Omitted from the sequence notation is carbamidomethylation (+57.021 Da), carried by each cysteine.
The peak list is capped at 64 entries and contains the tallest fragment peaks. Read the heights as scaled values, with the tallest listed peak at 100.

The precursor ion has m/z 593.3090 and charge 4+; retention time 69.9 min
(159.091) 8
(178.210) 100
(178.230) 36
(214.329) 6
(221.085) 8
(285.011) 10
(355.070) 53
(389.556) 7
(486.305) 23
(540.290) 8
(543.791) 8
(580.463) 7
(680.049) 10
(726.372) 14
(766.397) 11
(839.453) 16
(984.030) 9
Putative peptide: CTAASASPLHTHLALLWEVHR
Confidence: 90%
Mods: only the fixed ones; Calculated monoisotopic mass: 2369.2063 Da; Bond coverage: 5 of 20; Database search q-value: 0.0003; Species: Homo sapiens; Order taken from the database: C1-A3, S5-L15, E18-R21
Ion assignments:
540.290  y4
726.372  y5
839.453  y6
984.030  y17²⁺
680.049  y18³⁺
766.397  b15²⁺
159.091  immonium W

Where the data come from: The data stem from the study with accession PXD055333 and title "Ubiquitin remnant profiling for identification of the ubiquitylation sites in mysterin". Sample species: Homo sapiens. Recorded for this sample: strain: HEK293T; material: cells; genotype: mysterin RING finger and RZ finger mutant (H4014N/H4509A) overexpression; extract: K-ε-GG ubiquitin remnant peptide enrichment. The sample was digested using trypsin. Note that the data were acquired on Orbitrap Fusion Lumos with HCD fragmentation.